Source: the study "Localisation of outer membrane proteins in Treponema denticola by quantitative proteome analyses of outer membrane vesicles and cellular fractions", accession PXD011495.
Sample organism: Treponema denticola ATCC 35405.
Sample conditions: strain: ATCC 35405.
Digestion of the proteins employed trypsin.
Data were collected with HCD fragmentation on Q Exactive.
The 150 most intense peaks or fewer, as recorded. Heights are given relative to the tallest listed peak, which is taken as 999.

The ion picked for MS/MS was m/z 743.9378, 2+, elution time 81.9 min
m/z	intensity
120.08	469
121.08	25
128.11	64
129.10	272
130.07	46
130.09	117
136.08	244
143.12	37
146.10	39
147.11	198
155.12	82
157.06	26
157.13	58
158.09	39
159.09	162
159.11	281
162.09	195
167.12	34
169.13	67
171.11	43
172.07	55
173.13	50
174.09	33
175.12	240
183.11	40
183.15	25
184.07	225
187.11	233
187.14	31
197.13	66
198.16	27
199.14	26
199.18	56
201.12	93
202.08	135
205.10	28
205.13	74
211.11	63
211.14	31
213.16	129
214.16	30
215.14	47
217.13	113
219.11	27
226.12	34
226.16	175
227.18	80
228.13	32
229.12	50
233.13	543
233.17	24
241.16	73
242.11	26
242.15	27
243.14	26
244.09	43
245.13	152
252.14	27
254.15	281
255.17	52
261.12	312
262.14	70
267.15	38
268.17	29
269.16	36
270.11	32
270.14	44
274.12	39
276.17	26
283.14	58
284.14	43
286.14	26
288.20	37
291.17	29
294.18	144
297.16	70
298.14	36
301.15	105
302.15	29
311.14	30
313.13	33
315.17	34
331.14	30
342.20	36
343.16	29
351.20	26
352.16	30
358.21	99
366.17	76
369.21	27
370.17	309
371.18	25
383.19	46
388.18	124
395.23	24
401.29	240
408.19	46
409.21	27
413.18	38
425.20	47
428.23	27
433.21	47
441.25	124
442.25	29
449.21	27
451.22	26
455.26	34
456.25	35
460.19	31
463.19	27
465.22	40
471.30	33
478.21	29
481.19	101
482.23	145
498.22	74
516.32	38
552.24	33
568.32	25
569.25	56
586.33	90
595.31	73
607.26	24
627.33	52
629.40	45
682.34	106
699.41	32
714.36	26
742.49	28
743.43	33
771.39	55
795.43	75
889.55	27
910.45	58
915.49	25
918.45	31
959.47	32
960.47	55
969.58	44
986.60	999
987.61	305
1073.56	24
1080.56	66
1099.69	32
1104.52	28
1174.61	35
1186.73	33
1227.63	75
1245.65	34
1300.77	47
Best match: SVNSIPFIIDLLR
Confidence in the match: 99%
Formula: C69H115N17O19
Monoisotopic mass: 1485.8555 Da
Backbone bonds with an ion: 10 of 12
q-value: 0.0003
Taxon: Treponema denticola
Precursor neutral mass: 1485.861 Da
Fragment ions:
y8 986.60
F immonium 120.08
b4-H2O 370.17
y8 iso1 987.61
a2 159.11
y1 175.12
y3 401.29
b2 187.11
b4 388.18
b3 301.15
int(IPF) 358.21
int(PFIID) 586.33
int(NSI-H2O) 297.16
b3-H2O 283.14
y11 1300.77
y5 629.40
y8-NH3 969.58
y1-NH3 158.09
y4 516.32
y2 288.20
int(IID) 342.20
int(NSI) 315.17
int(IPFI) 471.30
y10 1186.73
y9 1099.69
int(PFIIDL) 699.41
y7 889.55
b4-H2O iso1 371.18
F immonium iso1 121.08